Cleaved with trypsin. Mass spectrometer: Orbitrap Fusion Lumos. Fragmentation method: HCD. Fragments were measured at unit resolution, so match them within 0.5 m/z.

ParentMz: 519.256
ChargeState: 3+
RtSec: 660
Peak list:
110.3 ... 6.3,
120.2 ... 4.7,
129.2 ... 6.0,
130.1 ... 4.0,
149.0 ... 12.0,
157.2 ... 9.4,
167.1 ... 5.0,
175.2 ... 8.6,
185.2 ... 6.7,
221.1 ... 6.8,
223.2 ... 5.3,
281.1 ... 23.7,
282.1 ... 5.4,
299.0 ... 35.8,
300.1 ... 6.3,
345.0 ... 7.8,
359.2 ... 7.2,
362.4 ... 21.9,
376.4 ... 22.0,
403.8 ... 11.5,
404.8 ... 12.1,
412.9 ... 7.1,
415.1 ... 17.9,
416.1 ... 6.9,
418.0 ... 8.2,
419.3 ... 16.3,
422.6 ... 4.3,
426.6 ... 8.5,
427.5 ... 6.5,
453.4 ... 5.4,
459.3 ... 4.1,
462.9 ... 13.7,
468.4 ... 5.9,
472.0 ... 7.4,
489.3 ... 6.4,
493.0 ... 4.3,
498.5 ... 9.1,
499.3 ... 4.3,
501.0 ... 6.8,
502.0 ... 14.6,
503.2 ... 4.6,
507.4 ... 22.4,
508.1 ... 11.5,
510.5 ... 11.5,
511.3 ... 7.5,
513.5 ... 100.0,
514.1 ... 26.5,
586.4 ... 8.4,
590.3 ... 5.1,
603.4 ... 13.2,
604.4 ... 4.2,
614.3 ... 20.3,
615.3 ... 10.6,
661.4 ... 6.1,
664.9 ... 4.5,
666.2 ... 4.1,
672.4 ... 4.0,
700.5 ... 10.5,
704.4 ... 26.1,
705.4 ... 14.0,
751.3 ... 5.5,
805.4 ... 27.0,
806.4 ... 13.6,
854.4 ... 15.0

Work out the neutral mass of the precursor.
1554.746 Da, calculated as (m/z − 1.00728) × 3.

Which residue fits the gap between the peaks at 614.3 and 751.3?
Between the peaks lies a gap of 137.0, matching histidine (H), for which the residue mass is 137.1.

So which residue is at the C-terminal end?
It is arginine (R).

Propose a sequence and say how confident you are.
RAPWCHTTNSQVR
Reliability: secure, 99%

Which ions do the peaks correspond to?
parent-H2O+++ (513.5), y7 (805.4), y6 (704.4), b6++ (376.4), b5 (614.3), y6 isotope (705.4), y8-H2O++ (462.9), y7 isotope (806.4), y5 (603.4), b5 isotope (615.3), y12++ (700.5), y1-H2O (157.2), y1 (175.2), b7++ (426.6), y5-NH3 or a5 (586.4), y4 (489.3), immonium H (110.3), b6 (751.3), y11++ (664.9), y5 isotope (604.4)

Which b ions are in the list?
b5, b6 and b7.

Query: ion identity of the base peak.
That's parent-H2O+++ at m/z 513.5, in other words the whole peptide after loss of water.

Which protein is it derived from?
Plasminogen (PLG, P00747), residues 331 to 343.

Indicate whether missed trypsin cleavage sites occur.
Missed cleavage count: 1; located after R1.